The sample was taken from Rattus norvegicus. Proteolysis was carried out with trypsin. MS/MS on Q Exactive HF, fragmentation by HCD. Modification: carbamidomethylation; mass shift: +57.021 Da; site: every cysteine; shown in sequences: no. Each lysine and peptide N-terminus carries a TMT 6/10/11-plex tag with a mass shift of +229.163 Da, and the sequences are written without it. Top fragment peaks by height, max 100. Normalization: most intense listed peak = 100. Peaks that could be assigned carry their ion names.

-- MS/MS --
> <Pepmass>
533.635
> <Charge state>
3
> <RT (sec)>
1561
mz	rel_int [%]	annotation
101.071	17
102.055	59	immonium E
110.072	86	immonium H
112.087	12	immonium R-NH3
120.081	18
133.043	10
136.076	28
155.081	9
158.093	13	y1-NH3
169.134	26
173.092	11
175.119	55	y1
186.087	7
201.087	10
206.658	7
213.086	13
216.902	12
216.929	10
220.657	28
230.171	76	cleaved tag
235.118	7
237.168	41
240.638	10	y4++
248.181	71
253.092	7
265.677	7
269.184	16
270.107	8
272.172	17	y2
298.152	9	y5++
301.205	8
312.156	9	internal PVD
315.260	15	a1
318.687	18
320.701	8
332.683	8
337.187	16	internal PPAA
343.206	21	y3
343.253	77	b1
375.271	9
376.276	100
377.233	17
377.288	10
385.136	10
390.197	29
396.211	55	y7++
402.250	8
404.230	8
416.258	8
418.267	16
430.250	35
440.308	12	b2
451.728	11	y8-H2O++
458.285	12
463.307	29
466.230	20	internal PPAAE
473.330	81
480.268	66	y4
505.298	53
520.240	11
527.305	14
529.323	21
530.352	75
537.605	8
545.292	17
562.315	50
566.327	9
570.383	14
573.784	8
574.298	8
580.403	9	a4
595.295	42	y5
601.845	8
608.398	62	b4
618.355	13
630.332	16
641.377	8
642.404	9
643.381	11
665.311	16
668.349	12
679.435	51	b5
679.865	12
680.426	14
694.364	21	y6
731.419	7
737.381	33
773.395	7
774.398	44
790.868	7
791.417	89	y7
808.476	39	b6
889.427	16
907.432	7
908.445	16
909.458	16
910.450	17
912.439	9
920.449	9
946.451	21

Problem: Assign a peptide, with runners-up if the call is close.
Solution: LPPAAEPVDHAPR, 99%

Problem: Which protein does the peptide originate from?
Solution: FAM20C (Fam20c, B1WBN7), residues 105 to 117.

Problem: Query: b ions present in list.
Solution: b1, b2, b4, b5 and b6.

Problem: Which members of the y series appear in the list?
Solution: y1, y2, y3, y4, y5, y6 and y7.

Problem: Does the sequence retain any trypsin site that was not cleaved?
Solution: There are none.